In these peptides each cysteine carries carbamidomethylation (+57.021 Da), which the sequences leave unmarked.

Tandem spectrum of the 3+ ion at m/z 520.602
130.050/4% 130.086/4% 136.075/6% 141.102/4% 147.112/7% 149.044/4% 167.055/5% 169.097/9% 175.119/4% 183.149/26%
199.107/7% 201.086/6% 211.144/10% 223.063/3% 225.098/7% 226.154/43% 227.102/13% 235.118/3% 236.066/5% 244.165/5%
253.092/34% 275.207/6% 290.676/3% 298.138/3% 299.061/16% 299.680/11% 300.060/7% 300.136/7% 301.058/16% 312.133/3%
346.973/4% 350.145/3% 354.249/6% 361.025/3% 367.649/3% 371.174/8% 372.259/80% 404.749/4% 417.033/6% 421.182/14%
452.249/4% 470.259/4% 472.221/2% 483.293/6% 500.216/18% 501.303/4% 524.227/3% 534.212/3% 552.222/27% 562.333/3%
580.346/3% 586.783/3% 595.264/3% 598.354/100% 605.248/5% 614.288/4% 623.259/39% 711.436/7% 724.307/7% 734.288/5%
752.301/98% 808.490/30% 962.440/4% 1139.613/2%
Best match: DHPAMAEPLPEPKK, 99%
Modifications: none; Formula: C69H110N18O21S; Bonds covered: 12 of 13; Protein match: Ras/Rap GTPase-activating protein SynGAP (Syngap1, F6SEU4); Observed mass: 1558.784 Da; Residues whose order the peaks leave open: D1-H2
Fragment assignments: 130.086: y1-NH3; 141.102: internal PA-CO; 147.112: y1; 169.097: internal PA; 183.149: internal PL-CO; 199.107: internal EP-CO; 201.086: internal AE; 211.144: internal PL; 225.098: a2; 226.154: internal PK; 227.102: internal EP; 235.118: internal HP; 253.092: b2; 275.207: y2; 290.676: y5-H2O 2+; 298.138: internal AEP; 299.680: y5 2+; 300.136: internal PAM; 312.133: b6 2+; 350.145: b3; 354.249: y3-H2O; 367.649: b7-H2O 2+; 371.174: internal PAMA; 372.259: y3; 404.749: y7 2+; 421.182: b4; 452.249: internal PEPK; 483.293: y4-H2O; 500.216: internal PAMAE; 501.303: y4; 524.227: a5; 534.212: b5-H2O; 552.222: b5; 580.346: y5-H2O; 595.264: a6; 598.354: y5; 605.248: b6-H2O; 623.259: b6; 711.436: y6; 724.307: a7; 734.288: b7-H2O; 752.301: b7; 808.490: y7; 962.440: b9; 1139.613: y10

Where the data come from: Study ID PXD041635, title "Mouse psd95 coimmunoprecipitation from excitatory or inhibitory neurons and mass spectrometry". Organism: Mus musculus. Experimental condition: genotype: PSD95-GFP knock-in, Cre in vGAT inhibitory neurons; neuron type: inhibitory; extract: GFP nanobody pull-down of PSD95 complexes. Digestion was done with trypsin. The instrument was LTQ, and the fragmentation method was HCD.